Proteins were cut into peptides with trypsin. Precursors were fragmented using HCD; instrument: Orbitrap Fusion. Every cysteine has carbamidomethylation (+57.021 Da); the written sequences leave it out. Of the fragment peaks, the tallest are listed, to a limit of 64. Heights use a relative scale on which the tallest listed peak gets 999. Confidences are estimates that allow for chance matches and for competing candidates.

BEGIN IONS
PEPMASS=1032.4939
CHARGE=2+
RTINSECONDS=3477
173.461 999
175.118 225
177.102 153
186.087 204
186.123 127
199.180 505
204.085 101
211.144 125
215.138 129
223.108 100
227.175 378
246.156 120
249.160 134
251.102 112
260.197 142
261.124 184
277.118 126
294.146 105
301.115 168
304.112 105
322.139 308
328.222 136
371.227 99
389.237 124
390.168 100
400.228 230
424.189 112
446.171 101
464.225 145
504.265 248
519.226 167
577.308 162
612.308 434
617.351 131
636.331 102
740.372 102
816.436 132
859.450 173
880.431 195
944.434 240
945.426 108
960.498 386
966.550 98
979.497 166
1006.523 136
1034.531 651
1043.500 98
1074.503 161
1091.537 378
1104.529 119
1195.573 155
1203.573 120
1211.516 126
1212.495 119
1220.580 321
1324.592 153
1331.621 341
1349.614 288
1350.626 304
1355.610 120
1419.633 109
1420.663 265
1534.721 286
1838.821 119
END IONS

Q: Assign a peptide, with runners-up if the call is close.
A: LLTSDNAEEMTNQIDELK 99%

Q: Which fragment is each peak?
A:
* 199.180 = a2
* 960.498 = y8
* 227.175 = b2
* 1091.537 = y9
* 1331.621 = y11-H2O
* 1220.580 = y10
* 1350.626 = y11 13C
* 1349.614 = y11
* 1420.663 = y12
* 504.265 = y4
* 859.450 = y7
* 301.115 = internal DNA
* 1074.503 = y9-NH3
* 260.197 = y2
* 328.222 = b3
* 617.351 = y5
* 389.237 = y3
* 304.112 = internal TSD
* 371.227 = y3-H2O